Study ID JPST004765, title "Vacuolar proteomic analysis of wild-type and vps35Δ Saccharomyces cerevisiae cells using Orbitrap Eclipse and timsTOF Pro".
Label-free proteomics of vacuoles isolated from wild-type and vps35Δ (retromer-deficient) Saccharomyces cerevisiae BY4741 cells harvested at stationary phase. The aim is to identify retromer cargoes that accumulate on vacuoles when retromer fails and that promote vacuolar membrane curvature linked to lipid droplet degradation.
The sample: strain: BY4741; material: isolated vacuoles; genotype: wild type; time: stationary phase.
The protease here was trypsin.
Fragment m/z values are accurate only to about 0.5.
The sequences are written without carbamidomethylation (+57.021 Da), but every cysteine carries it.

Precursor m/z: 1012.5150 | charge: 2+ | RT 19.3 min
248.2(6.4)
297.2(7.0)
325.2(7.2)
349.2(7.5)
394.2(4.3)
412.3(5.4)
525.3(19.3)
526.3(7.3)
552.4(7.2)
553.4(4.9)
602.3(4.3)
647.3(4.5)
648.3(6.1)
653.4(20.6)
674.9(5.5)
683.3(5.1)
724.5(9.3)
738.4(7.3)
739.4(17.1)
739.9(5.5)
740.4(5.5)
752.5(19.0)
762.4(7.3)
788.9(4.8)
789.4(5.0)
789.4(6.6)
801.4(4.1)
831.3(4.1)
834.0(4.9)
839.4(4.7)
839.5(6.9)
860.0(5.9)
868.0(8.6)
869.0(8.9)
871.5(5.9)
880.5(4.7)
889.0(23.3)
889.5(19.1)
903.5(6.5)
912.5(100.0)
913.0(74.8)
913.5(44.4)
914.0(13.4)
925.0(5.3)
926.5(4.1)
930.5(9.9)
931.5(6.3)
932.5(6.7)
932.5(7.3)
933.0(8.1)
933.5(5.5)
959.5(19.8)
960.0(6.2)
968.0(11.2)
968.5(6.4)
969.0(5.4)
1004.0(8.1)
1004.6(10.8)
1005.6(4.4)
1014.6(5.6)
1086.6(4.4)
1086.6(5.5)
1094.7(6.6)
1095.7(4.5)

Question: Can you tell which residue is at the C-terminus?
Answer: Alanine (A)

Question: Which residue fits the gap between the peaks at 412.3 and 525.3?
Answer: The gap comes to 113.0. The residue that fits is leucine or isoleucine (L/I), residue mass 113.1.

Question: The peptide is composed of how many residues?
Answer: It has 19 residues.

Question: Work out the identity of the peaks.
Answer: y3 248.2; y7 647.3; y8 762.4; y10 930.5; y11 1086.6; y17^2+ 912.5; b4 412.3; b5 525.3; b6 653.4; b7 752.5; b9 1094.7; b16^2+ 889.0; b18^2+ 968.0; b4-H2O 394.2; a7 724.5; b5 iso1 526.3; y10 iso1 931.5; b9 iso1 1095.7

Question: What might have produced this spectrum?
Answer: SLPNIQVWRPADGNEVSAA [99%]

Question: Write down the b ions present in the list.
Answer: b4, b5, b6, b7, b9, b16 and b18.

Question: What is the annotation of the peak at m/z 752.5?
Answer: m/z 752.5 is identified as b7, representing the first 7 residues (SLPNIQV), charge 1+.

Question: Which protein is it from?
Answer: Transketolase 1 (TKL1, P23254), residues 492 to 510.

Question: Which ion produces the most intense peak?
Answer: The signal at m/z 912.5 is annotated y17^2+: the last 17 residues (PNIQVWRPADGNEVSAA), charge 2+.